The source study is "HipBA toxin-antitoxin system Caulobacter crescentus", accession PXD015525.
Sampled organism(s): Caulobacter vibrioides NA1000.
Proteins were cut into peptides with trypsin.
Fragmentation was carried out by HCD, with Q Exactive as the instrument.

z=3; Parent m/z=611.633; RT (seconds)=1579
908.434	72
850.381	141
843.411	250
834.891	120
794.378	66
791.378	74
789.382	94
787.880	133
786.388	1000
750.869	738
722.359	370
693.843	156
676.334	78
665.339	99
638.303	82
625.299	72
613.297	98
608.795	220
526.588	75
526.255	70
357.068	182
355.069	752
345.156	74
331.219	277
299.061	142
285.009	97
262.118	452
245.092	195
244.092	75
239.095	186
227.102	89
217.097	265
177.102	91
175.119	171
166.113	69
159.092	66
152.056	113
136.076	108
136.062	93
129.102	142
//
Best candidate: FNAGGGLGYAFFQGDRR 0.99
PTMs: none; Chemical formula: C83H117N25O23; Explained intensity: 55%; Organism: Caulobacter vibrioides; Order taken from the database: G8-D15
Explained peaks: [(175.119, "y1"), (331.219, "y2"), (166.113, "y2 2+"), (608.795, "y10 2+"), (665.339, "y11 2+"), (693.843, "y12 2+"), (722.359, "y13 2+"), (750.869, "y14 2+"), (786.388, "y15 2+"), (843.411, "y16 2+"), (262.118, "b2"), (834.891, "y16-NH3 2+"), (245.092, "b2-NH3"), (136.076, "Imm-Y")]